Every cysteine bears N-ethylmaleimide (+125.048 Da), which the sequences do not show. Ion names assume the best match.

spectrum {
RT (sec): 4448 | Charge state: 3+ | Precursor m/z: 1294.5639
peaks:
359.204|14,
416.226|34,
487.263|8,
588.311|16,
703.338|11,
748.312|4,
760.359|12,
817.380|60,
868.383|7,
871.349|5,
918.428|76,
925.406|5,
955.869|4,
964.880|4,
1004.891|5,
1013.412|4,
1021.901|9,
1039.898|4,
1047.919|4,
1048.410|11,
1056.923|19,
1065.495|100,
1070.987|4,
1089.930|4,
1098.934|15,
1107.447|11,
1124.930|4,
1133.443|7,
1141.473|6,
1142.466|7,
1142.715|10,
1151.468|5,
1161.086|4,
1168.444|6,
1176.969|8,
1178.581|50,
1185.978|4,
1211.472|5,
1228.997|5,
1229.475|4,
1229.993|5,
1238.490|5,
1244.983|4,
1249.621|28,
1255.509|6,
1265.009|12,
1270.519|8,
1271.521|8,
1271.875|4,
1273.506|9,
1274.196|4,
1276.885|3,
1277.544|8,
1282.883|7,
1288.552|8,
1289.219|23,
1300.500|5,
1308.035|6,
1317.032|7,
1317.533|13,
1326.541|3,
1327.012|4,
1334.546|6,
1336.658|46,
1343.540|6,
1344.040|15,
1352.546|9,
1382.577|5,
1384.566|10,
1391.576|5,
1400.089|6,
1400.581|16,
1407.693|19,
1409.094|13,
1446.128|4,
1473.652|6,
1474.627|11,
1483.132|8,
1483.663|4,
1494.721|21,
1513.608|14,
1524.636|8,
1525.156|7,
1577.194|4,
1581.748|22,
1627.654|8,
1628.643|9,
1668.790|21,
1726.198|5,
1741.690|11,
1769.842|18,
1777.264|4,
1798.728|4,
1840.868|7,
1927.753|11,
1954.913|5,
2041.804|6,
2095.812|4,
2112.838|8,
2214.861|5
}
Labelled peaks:
- y3, 359.204
- y4, 416.226
- y5, 487.263
- y6, 588.311
- y7, 703.338
- y8, 760.359
- y9, 817.380
- b8, 868.383
- b16²⁺, 871.349
- y10, 918.428
- b9, 925.406
- b18-NH3²⁺, 955.869
- b20-H2O²⁺, 1047.919
- b20-NH3²⁺, 1048.410
- b20²⁺, 1056.923
- y11, 1065.495
- y23²⁺, 1070.987
- b21-NH3²⁺, 1098.934
- b21²⁺, 1107.447
- b11, 1141.473
- b11 13C, 1142.466
- y12, 1178.581
- b24-H2O²⁺, 1228.997
- b24-NH3²⁺, 1229.475
- y13, 1249.621
- b25-NH3²⁺, 1265.009
- b12, 1270.519
- b12 13C, 1271.521
- b25²⁺, 1273.506
- precursor-H2O³⁺, 1288.552
- b26-H2O²⁺, 1308.035
- b26²⁺, 1317.032
- b26²⁺ 13C, 1317.533
- y14, 1336.658
- b27-H2O²⁺, 1343.540
- b27-NH3²⁺, 1344.040
- b27²⁺, 1352.546
- b13, 1384.566
- b28-H2O²⁺, 1400.089
- b28-NH3²⁺, 1400.581
- y15, 1407.693
- b28²⁺, 1409.094
- y16, 1494.721
- b14, 1513.608
- b30-NH3²⁺, 1524.636
- y17, 1581.748
- b15, 1627.654
- y18, 1668.790
- b16, 1741.690
- y19, 1769.842
- b17, 1798.728
- y20, 1840.868
- b18, 1927.753
- y21, 1954.913
- b19, 2041.804
- b20-NH3, 2095.812
- b20, 2112.838
Top candidate: LSESEGQHGSEENENNGENATSSSASALFTGGDTAGPSR, probability 99%
Modified residues: none; Monoisotopic mass: 3880.6492 Da; Precursor error: +5.3 ppm; Share of listed intensity explained: 78%; Bond coverage: 28 of 38; Precursor neutral mass: 3880.670 Da

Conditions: The specimen is from Drosophila melanogaster. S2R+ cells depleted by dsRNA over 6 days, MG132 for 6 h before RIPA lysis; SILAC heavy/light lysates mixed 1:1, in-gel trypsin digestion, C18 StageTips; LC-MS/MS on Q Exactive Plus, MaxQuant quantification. Proteins were cut into peptides with trypsin. Mass spectrometer Q Exactive Plus, fragmentation HCD.